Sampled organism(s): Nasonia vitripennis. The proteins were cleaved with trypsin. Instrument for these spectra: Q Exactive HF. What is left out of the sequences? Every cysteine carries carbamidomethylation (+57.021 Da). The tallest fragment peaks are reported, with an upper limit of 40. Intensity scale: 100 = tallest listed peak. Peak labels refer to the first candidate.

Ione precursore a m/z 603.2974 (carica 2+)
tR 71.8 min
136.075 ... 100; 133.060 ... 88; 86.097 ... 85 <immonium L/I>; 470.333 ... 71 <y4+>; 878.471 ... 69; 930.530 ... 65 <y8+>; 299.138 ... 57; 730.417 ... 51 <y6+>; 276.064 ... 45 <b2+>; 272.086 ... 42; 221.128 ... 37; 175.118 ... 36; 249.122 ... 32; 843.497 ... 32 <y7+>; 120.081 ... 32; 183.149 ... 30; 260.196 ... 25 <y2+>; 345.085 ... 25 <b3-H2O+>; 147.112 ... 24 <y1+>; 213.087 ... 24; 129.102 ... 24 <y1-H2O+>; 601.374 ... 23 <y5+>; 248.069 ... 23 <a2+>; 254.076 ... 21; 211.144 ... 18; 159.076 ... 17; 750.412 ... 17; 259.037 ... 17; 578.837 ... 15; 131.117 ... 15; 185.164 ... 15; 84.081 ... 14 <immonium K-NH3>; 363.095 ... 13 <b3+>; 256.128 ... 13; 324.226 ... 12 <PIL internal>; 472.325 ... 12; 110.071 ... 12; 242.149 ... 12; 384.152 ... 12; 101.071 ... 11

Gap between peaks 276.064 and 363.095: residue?
The separation is 87.031, consistent with serine (S) at residue mass 87.032.

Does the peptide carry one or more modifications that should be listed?
No reportable modification.

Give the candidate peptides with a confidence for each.
DCSIEMPILK
Match probability: 99%
Alternatives: nothing close

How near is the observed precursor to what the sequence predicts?
The m/z should be 603.2989 in theory, so the error is -2.4 ppm.

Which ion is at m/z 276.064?
The identity of the m/z 276.064 peak is b2+: the first 2 residues (DC), charge 1+.

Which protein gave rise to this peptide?
C-terminal-binding protein (A0A7M7IU58), residues 38 to 47; the same sequence is also encoded elsewhere (other genes: 4).